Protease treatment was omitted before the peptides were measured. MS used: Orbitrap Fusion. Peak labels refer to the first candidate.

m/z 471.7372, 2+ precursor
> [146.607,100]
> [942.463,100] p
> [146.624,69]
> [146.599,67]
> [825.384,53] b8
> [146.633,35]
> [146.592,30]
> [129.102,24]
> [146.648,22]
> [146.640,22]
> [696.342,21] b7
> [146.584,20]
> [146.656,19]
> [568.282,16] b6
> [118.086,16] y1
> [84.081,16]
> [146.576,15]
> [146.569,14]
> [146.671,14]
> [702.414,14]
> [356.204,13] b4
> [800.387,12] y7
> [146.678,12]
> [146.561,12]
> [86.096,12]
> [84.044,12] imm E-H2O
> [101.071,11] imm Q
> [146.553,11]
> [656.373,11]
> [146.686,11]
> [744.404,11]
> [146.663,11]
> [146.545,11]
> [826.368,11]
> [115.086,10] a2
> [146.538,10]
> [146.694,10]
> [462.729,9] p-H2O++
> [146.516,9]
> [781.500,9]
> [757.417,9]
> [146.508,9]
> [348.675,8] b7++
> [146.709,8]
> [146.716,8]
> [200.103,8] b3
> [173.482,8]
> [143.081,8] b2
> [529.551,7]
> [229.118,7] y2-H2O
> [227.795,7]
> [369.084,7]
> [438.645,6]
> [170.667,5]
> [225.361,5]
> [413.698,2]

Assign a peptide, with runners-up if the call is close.
AAGRPDQEV (0.99)

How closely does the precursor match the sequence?
Calc. m/z 471.7356, error +3.4 ppm.

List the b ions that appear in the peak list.
b2, b3, b4, b6, b7 and b8.

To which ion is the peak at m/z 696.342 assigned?
At m/z 696.342 the ion is b7, which denotes the first 7 residues (AAGRPDQ), charge 1+.

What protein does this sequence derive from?
Ubiquitin carboxyl-terminal hydrolase 11 (USP11, P51784), residues 430 to 438.